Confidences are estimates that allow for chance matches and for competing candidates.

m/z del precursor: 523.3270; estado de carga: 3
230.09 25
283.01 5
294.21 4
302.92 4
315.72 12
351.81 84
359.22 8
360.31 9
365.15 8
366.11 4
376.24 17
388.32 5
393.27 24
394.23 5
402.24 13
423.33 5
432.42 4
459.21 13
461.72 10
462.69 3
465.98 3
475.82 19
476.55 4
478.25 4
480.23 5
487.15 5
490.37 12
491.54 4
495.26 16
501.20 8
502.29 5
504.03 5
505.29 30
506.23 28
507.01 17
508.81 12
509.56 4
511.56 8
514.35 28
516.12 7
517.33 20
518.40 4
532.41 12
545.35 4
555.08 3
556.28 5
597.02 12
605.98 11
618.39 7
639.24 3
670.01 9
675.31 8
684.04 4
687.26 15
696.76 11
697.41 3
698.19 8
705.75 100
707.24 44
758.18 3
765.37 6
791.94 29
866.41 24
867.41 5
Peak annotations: y1+ +K[TMT6plex] (376.24), y2+ +E (505.29), y3+ +L (618.39), y4+ +F (765.37), y5+ +T (866.41), b2++ +[TMT6plex]-K[TMT6plex]D (351.81), b3++ +T (402.24), b4++ +F (475.82), b5++ +L (532.41), b6++ +E (597.02), y1-NH3+ (359.22), precursor-H2O+++ (517.33), y5+ 13C (867.41)
Candidate: [TMT6plex]-K[TMT6plex]DTFLEK[TMT6plex]
Confidence: 99%
Close rivals: none close
PTMs: a TMT 6/10/11-plex tag on the N-terminus, a TMT 6/10/11-plex tag on K1 and a TMT 6/10/11-plex tag on K7; Elemental formula: C64[13C]12H125N12[15N]3O19; Matched intensity: 31%; Cleavages seen: 5 of 6; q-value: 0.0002; Protein match: Intermembrane lipid transfer protein VPS13C (Vps13c, Q8BX70); Position in protein: 179-185; Taxon: Mus musculus; Observed mass: 1566.959 Da; Order taken from the database: K1-D2

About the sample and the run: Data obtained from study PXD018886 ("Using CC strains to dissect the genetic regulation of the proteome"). The sample was sourced from Mus musculus. Liver proteomes from male and female mice of 58 Collaborative Cross inbred strains were profiled to study genetic and sex regulation of protein abundance and map protein QTLs. Samples were multiplexed in twelve TMT11plex sets with a pooled reference channel, each fractionated before LC-MS/MS. Experimental condition: material: liver; strain: Collaborative Cross inbred strains (mixed); mixed: 10 Collaborative Cross mice of both sexes plus pooled reference channel. The peptides come from proteins digested with trypsin. Fragmentation by CID; spectra measured on Orbitrap Fusion Lumos. The fragment scans are low resolution (about ±0.5 m/z).